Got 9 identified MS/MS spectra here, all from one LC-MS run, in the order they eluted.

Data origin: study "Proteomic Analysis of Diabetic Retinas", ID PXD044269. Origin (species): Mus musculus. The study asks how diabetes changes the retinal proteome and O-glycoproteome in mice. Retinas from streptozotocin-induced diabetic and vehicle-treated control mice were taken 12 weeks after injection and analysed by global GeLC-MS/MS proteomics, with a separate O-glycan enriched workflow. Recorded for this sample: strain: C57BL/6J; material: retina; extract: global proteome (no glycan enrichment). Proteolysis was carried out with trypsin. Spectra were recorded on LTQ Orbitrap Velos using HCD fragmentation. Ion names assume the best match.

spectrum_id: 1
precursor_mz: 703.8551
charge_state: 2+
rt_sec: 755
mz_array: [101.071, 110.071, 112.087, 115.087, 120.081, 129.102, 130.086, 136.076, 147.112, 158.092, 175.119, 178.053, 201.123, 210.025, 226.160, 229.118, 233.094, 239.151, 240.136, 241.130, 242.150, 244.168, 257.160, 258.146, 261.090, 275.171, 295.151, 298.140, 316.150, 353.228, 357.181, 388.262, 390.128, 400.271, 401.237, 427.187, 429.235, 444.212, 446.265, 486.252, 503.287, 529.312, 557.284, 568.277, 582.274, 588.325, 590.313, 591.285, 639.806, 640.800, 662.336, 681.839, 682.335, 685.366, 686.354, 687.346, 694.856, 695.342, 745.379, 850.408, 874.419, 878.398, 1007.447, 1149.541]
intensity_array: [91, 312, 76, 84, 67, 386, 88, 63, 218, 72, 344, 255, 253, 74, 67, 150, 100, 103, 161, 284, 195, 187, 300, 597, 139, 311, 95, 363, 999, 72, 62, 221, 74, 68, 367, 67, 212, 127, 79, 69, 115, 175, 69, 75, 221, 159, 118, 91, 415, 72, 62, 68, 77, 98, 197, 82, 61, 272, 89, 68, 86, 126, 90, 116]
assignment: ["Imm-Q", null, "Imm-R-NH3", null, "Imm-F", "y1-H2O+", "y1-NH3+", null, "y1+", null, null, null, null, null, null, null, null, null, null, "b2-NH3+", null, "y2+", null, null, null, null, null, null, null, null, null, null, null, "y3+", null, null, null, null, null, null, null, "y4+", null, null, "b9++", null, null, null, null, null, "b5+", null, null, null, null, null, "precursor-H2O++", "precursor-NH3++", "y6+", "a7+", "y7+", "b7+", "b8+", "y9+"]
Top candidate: TRFQESEERPK (0.99)
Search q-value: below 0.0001 | Source protein: Heat shock 70 kDa protein 4 (Hspa4, Q61316)

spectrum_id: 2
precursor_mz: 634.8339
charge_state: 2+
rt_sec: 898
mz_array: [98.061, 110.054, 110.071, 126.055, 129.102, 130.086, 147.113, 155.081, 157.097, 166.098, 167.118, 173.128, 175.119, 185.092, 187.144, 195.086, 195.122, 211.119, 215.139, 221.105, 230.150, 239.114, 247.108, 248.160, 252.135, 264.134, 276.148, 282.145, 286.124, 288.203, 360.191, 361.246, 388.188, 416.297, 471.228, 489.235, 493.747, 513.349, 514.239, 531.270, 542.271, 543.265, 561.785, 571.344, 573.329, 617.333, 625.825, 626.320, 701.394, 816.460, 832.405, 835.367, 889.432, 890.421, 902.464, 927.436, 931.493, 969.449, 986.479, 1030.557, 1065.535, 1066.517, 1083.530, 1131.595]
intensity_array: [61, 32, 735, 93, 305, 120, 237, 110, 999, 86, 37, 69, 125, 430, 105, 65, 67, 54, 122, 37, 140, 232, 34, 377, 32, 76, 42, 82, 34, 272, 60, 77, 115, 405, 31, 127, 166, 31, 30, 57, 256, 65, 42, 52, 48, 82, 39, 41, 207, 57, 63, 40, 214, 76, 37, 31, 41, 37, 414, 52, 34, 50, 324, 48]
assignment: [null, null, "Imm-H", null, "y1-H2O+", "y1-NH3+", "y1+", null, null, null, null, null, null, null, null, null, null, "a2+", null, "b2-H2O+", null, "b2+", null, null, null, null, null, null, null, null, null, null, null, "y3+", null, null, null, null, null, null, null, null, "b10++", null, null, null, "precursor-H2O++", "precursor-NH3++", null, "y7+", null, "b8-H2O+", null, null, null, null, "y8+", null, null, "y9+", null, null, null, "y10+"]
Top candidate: HTVDDGLDIRK (0.99)
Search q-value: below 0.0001 | Source protein: Cullin-associated NEDD8-dissociated protein 1 (Cand1, Q6ZQ38)
Probably mixed in: SPPPGMGLNQNR, 2+, precursor 634.31. Ions: y1+ 175.119, b2+ 185.092, b3+ 282.145, y7+ 832.405, y8+ 889.432, y9+ 986.479

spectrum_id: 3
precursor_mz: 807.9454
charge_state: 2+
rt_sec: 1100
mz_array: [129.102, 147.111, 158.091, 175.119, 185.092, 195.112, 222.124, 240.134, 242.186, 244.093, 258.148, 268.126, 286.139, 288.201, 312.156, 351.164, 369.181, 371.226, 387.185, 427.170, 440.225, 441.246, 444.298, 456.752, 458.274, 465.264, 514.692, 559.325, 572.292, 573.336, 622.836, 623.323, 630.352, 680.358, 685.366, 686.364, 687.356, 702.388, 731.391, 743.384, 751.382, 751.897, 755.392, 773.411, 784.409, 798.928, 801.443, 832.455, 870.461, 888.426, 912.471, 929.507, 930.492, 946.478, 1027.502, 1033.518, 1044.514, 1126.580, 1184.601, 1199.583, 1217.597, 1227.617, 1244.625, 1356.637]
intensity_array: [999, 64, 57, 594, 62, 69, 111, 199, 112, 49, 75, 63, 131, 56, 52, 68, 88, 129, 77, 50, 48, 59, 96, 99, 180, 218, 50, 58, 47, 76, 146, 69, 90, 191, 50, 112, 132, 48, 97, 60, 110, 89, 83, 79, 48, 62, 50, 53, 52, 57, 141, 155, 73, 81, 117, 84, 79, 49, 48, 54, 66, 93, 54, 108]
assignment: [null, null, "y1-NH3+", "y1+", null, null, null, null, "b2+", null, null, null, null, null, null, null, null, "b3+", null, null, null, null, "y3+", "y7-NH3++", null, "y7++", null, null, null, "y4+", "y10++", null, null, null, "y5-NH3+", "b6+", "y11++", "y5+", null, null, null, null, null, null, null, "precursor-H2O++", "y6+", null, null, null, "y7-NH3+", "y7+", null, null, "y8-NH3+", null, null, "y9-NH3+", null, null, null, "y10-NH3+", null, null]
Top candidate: IKETVDQVEELRR (0.99)
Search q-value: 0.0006 | Source protein: Cytoplasmic dynein 1 heavy chain 1 (Dync1h1, Q9JHU4)

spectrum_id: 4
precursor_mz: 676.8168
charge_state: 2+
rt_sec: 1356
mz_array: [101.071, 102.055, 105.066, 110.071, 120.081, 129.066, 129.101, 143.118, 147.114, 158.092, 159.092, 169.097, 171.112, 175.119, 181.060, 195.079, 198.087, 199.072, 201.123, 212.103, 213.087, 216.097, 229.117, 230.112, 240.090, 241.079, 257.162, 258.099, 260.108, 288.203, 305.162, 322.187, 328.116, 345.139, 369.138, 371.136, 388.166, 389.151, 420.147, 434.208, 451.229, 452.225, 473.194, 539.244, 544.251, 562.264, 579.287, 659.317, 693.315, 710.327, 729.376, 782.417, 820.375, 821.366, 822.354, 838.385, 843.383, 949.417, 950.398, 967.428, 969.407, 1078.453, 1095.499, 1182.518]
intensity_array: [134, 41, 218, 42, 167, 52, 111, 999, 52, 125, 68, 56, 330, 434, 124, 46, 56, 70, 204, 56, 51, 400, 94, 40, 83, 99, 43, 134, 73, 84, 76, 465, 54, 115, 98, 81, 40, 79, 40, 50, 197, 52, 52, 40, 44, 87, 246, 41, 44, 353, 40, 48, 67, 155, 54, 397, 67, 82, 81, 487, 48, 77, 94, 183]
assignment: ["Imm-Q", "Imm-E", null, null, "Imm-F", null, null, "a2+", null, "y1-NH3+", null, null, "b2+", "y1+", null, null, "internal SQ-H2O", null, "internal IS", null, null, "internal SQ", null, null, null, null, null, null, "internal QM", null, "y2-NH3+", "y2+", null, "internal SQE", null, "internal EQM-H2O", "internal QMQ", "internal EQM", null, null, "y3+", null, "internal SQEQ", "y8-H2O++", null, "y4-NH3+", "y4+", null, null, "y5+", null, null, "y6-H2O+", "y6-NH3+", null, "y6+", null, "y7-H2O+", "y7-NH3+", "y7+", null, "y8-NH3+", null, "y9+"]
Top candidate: GISQEQMQEFR (0.99)
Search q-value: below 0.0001 | Source protein: Alpha-actinin-4 (Actn4, P57780)

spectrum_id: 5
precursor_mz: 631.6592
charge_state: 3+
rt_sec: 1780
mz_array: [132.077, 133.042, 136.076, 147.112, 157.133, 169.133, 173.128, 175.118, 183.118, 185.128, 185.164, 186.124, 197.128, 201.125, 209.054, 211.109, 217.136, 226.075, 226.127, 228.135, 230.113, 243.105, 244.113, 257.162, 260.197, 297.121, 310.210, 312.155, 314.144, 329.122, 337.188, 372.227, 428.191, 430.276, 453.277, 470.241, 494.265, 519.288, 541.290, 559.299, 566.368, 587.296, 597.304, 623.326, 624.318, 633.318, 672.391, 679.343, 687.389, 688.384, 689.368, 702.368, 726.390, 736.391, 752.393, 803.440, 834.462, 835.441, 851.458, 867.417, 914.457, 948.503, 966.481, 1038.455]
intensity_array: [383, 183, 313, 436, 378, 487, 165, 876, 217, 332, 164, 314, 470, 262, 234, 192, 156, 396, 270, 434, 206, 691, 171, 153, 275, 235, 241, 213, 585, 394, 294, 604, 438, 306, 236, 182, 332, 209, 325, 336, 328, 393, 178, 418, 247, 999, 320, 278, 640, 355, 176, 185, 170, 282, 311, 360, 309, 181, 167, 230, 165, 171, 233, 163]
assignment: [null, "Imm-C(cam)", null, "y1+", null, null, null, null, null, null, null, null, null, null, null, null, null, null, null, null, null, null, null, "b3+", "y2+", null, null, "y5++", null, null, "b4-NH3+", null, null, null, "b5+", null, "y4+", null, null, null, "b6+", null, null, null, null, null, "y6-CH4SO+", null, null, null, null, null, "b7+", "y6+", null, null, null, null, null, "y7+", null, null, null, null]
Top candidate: AGKPVIC(cam)ATQMLESM(ox)IK (0.90)
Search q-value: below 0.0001 | Source protein: Pyruvate kinase PKM (Pkm, P52480)

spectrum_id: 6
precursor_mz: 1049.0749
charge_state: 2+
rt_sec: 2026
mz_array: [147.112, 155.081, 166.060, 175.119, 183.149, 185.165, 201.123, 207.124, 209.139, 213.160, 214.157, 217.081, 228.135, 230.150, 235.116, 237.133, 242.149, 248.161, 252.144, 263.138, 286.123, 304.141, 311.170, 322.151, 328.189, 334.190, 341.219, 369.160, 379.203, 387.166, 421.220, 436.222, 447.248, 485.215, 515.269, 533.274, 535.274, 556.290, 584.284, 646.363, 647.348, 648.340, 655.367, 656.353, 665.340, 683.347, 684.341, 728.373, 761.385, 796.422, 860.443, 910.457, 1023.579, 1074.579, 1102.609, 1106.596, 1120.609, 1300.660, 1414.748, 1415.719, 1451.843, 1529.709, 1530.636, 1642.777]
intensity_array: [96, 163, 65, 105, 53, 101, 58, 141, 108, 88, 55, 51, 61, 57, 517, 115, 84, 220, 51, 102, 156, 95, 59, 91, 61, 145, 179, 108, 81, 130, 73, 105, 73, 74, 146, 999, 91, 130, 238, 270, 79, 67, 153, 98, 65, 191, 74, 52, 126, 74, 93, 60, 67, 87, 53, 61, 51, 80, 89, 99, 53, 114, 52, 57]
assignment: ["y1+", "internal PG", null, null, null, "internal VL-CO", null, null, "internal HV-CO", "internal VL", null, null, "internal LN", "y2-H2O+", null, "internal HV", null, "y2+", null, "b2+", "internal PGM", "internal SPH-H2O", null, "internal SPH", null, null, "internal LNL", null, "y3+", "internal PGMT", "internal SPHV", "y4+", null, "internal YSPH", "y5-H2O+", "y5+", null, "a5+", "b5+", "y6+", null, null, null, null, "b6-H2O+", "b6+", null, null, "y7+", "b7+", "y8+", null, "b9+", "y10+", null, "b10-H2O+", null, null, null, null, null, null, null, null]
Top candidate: VYSPHVLNLTLVDLPGMTK (0.99)
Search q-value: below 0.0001 | Source protein: Dynamin-1 (Dnm1, P39053)

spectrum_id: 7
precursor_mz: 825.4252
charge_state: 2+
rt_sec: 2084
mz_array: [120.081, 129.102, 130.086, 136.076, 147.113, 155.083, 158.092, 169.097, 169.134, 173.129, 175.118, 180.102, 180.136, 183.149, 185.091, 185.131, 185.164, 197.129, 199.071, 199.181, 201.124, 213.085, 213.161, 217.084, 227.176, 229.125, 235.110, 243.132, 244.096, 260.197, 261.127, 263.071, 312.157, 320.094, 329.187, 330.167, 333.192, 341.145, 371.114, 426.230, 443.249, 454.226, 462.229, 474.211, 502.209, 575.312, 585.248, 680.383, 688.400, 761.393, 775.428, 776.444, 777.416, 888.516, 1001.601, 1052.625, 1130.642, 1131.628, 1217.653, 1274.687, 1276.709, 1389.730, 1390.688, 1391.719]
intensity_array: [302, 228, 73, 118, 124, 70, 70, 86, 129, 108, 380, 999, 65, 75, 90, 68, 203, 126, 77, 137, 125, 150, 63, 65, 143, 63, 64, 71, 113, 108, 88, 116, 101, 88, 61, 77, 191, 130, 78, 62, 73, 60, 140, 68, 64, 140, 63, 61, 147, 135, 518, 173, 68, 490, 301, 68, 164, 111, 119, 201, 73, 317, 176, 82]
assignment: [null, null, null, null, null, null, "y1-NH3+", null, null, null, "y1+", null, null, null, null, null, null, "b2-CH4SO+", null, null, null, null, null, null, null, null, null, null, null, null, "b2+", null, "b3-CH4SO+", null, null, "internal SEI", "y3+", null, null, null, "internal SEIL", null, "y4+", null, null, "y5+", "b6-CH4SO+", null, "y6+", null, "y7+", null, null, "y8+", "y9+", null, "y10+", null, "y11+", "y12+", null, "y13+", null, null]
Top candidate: LM(ox)DGSEILSLLESAR (0.99)
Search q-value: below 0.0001 | Source protein: Band 4.1-like protein 3 (Epb41l3, Q9WV92)

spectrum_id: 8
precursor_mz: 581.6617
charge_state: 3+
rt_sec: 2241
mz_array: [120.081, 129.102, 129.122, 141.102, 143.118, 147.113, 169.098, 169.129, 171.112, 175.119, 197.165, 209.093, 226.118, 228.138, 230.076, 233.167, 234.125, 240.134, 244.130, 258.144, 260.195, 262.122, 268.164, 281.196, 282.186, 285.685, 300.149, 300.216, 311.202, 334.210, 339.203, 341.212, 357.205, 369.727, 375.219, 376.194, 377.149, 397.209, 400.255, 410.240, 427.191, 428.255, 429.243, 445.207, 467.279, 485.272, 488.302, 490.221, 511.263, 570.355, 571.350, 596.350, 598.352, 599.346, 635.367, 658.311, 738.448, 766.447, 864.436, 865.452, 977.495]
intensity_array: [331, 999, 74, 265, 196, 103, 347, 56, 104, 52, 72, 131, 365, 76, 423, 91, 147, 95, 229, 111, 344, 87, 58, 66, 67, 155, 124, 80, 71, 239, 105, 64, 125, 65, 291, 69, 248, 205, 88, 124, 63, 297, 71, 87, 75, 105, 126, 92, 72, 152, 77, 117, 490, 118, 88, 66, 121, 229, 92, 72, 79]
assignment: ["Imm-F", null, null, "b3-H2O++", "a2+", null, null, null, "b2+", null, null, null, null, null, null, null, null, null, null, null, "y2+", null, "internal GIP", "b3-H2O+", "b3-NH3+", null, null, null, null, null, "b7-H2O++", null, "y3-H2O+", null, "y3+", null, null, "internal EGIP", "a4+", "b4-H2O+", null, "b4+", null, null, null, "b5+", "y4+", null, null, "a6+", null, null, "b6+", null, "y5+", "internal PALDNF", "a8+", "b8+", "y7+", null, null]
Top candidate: GLKEGIPALDNFLDKL (0.99)
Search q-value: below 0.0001 | Source protein: Elongation factor 2 (Eef2, P58252)

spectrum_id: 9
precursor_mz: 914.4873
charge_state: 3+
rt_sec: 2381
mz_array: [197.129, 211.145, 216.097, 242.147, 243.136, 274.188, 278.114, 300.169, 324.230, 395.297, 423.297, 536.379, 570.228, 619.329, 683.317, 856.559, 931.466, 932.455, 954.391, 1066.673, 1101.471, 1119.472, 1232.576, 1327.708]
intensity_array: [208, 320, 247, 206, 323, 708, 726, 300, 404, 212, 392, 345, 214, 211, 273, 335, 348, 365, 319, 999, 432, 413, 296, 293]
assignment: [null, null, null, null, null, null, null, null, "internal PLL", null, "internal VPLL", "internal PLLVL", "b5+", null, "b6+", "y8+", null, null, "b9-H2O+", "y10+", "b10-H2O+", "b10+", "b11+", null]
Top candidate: AVM(ox)DHISDSFLETNVPLLVLIEAAK (0.90)
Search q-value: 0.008 | Source protein: Catenin alpha-2 (Ctnna2, Q61301)